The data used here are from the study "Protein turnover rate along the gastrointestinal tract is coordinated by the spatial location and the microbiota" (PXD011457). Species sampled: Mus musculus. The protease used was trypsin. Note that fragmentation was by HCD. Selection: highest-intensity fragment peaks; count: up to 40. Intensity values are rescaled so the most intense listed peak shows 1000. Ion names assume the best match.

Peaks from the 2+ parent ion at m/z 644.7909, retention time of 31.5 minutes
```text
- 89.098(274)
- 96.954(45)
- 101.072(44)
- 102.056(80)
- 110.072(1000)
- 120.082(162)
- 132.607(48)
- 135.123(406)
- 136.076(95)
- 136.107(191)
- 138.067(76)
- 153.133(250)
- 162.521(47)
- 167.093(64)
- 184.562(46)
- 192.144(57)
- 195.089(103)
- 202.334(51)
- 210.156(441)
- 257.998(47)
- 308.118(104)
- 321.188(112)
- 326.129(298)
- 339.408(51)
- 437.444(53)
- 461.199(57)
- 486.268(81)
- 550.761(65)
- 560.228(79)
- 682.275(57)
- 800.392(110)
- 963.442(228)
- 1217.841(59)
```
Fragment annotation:
153.133: y1 +K[Label:13C(6)]
210.156: y2 +G
486.268: y4 +FE
800.392: y7 +ADQ
550.761: y9²⁺ +HY
326.129: b3 +MGH
560.228: b5 +YA
135.123: y1-H2O
136.107: y1-NH3
192.144: y2-H2O
321.188: y3-H2O
308.118: b3-H2O
167.093: int(GH-CO)
195.089: int(GH)
101.072: immonium Q
102.056: immonium E
110.072: immonium H
120.082: immonium F
136.076: immonium Y
Candidates: {"MGHYADQFEGK[Label:13C(6)]": "99%"}
Molecular formula: C50[13C]6H79N15O18S
Monoisotopic mass: 1287.5650 Da
Share of listed intensity explained: 77%
Cleavages seen: 7 of 10
From protein: Pancreatic lipase-related protein 2 (Pnliprp2, P17892)
Species: Mus musculus
Observed mass: 1287.567 Da
Residues whose order the peaks leave open: M1-G2, D6-Q7, F8-E9